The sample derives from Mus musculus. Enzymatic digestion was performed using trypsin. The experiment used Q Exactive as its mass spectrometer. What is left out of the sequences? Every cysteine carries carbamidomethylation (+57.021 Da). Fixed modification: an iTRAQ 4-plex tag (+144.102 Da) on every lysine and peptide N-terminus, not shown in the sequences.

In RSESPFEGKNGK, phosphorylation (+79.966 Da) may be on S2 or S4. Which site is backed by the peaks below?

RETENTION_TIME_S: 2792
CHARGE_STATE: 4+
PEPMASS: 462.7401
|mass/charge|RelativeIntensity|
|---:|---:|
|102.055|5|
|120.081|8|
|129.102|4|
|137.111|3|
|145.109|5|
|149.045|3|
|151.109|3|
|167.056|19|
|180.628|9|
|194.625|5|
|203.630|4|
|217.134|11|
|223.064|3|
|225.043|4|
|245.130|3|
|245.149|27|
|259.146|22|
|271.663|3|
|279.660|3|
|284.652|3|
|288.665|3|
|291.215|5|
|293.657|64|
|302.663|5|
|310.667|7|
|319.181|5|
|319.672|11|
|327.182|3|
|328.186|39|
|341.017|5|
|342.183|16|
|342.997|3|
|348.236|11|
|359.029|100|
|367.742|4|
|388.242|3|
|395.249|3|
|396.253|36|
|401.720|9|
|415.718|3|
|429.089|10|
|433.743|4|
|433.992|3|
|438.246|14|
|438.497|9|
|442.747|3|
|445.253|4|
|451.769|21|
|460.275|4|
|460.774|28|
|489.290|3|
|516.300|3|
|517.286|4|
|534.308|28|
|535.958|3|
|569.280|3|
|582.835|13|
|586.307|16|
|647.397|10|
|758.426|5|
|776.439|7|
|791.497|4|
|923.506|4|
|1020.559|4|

When tested against b2²⁺ at 194.625, b3²⁺ at 259.146 and b3 at 517.286, the placement at S4 holds and the placement at S2 does not. The answer is S4, corresponding to RSES[Phospho]PFEGKNGK.

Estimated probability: 99%
Explained peaks: 102.055 imm(E), 120.081 imm(F), 145.109 whole tag, 151.109 b1²⁺, 194.625 b2²⁺, 217.134 int PF-CO, 245.130 int PF, 259.146 b3²⁺, 291.215 y1, 293.657 b4-H3PO4²⁺, 342.183 b5-H3PO4²⁺, 348.236 y2, 367.742 y4²⁺, 388.242 b2, 396.253 y5²⁺, 415.718 b6-H3PO4²⁺, 438.246 prec-H3PO4⁴⁺, 438.497 prec-H3PO4⁴⁺ M+1, 445.253 y3-NH3, 451.769 y6-H2O²⁺, 460.774 y6²⁺, 489.290 a3, 517.286 b3, 534.308 y7²⁺, 582.835 y8²⁺, 586.307 b4-H3PO4, 791.497 y5